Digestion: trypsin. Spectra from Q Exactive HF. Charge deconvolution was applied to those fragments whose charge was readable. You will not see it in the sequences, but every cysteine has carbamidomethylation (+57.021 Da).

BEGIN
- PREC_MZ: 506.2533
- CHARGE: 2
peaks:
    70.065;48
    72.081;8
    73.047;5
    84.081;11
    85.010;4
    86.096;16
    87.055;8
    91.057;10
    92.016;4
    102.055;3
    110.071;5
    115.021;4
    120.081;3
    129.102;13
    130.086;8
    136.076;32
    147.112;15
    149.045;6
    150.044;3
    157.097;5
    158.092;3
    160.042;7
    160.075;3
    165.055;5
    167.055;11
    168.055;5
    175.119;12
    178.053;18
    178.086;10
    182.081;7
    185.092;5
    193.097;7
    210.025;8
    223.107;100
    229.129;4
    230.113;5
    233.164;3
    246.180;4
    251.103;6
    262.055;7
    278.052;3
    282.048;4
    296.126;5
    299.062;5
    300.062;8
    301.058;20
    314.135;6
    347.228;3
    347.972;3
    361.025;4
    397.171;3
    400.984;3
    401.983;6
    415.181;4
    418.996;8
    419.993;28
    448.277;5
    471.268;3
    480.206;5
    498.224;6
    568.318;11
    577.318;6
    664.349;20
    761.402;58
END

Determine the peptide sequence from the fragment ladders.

Taking the precursor at m/z 506.2533 with its charge of 2+, we get a neutral mass of 1010.492 Da.

y series, C-terminal residue first, counted from water plus a proton (19.018):
y1 147.112: +128.094 = K
y2 246.180: +99.068 = V
y3 347.228: +101.048 = T
y4 448.277: +101.049 = T
y5 577.318: +129.041 = E
y6 664.349: +87.031 = S
y7 761.402: +97.053 = P
Difference between MH+ and the last y ion: 250.10 = a gap, perhaps S + Y

From these steps alone: {250.10}PSETTVK.

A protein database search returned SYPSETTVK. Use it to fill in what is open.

SY weighs 250.095, for the gap of 250.10.
The whole peptide comes to 1010.492 Da, against 1010.492 measured.

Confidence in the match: 99%
Peak identities: immonium P at 70.065; immonium V at 72.081; immonium K-NH3 at 84.081; immonium E at 102.055; y1-H2O at 129.102; y1-NH3 at 130.086; immonium Y at 136.076; y1 at 147.112; int(PS-CO) at 157.097; int(PS) at 185.092; a2 at 223.107; y2 at 246.180; b2 at 251.103; int(PSE-H2O) at 296.126; int(PSE) at 314.135; y3 at 347.228; int(PSET) at 415.181; y4 at 448.277; y5 at 577.318; y6 at 664.349; y7 at 761.402